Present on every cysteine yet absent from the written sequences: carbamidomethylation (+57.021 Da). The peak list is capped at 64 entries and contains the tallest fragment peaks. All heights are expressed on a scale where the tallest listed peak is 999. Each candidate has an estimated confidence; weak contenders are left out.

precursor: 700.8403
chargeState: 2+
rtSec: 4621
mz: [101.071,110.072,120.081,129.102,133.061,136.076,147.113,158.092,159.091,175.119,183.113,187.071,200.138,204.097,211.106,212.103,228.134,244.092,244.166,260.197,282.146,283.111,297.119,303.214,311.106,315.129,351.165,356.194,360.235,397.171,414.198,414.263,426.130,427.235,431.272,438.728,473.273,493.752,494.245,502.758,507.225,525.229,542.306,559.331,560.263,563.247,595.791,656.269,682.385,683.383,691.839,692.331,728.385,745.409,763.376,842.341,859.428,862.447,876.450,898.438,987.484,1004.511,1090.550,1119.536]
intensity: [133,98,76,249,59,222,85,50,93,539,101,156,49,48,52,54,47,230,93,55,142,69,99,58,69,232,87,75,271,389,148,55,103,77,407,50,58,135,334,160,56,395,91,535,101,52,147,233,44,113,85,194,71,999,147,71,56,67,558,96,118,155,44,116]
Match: (pyro)-QVADQMWQAGKR
Chance of being right: 0.99
Other possibilities: none in contention
Mods: cyclisation to pyroglutamate on the N-terminus
Formula: C60H93N19O18S
Calculated mass: 1399.6667 Da
Error: -0.4 ppm
Share of listed intensity explained: 73%
Bonds covered: 10 of 11
Organism: Mus musculus
Observed mass: 1399.666 Da
Matched peaks: 175.12 y1, 303.21 y2, 360.24 y3, 431.27 y4, 559.33 y5, 745.41 y6, 876.45 y7, 438.73 y7^2, 1004.51 y8, 502.76 y8^2, 1119.54 y9, 595.79 y10^2, 211.11 b2, 282.15 b3, 397.17 b4, 525.23 b5, 656.27 b6, 842.34 b7, 158.09 y1-NH3, 542.31 y5-NH3, 728.39 y6-NH3, 859.43 y7-NH3, 987.48 y8-NH3, 494.25 y8-NH3^2, 183.11 a2, 691.84 precursor-H2O^2, 692.33 precursor-NH3^2, 187.07 AD internal, 244.09 DQ internal, 315.13 ADQ internal, 414.20 VADQ internal, 101.07 Q immonium, 159.09 W immonium

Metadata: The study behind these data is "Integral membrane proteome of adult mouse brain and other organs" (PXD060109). In terms of species, the sample is from Mus musculus. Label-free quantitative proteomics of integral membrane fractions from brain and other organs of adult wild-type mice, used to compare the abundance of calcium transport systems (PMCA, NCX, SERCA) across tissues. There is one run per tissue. Sample details: genotype: wild type; material: intestine; extract: integral membrane fraction (carbonate-extracted); time: adult. Proteins were digested with trypsin.